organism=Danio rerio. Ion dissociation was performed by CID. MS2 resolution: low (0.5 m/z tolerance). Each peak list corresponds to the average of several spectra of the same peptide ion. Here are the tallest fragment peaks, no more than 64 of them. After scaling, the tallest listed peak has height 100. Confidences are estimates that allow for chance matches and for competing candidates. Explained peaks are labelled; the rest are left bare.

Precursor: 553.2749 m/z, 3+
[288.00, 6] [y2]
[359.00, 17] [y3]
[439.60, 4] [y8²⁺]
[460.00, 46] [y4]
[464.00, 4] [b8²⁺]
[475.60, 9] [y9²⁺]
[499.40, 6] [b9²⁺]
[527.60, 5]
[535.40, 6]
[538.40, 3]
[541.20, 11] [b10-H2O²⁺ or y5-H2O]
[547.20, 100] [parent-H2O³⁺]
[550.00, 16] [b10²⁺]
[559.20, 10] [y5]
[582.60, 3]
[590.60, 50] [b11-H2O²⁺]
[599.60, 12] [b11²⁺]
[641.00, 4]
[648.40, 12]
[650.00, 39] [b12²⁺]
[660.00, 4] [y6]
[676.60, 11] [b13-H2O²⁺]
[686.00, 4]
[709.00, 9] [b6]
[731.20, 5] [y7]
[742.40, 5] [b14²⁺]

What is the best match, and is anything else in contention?
YSSEEIAM[+15.9949]ATVTALR
Probability correct: 99%

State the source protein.
Fructose-bisphosphate aldolase C-B (aldocb, Q8JH70), residues 244 to 258.

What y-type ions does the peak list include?
y2, y3, y4, y5, y6, y7, y8 and y9.

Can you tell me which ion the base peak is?
The peak at m/z 547.20 is assigned to parent-H2O³⁺, which represents the whole peptide after loss of water.

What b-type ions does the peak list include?
b6, b8, b9, b10, b11, b12 and b14.